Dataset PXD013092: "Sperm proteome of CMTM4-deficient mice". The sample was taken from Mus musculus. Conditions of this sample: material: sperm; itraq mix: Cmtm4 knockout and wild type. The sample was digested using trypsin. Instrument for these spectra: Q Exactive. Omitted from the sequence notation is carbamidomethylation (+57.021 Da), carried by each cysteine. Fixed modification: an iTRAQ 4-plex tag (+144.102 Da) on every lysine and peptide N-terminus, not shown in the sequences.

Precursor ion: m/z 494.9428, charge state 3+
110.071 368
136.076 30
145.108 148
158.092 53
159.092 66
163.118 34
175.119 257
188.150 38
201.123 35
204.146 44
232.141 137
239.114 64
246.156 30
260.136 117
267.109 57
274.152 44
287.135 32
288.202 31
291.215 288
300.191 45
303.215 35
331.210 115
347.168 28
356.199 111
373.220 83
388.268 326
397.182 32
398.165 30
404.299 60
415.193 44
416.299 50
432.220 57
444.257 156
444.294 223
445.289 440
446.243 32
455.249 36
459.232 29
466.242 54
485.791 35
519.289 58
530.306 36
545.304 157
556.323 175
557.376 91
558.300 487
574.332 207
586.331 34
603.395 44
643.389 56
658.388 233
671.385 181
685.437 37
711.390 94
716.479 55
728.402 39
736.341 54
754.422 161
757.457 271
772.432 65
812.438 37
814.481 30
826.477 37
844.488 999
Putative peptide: DLANLTHEGPK
Confidence: secure, 99%
Mods: only the fixed ones
Elemental formula: C59[13C]6H107N17[15N]2O20
Precursor error: -1.1 ppm
Bond coverage: 10 of 10
Protein: Dynein axonemal heavy chain 17 (Dnah17, Q69Z23)
Residues whose order the peaks leave open: none
Annotation: imm. H = 110.071, whole tag = 145.108, a_1 = 232.141, internal TH = 239.114, b_1 = 260.136, internal HE = 267.109, y_1 = 291.215, y_5^2 = 356.199, b_2 = 373.220, y_2 = 388.268, b_3 = 444.257, y_3 = 445.289, b_7-H2O^2 = 446.243, b_7^2 = 455.249, internal NLTH = 466.242, a_4 = 530.306, y_4-H2O = 556.323, b_4 = 558.300, y_4 = 574.332, a_5 = 643.389, b_5 = 671.385, y_5 = 711.390, b_6-H2O = 754.422, b_6 = 772.432, y_6 = 812.438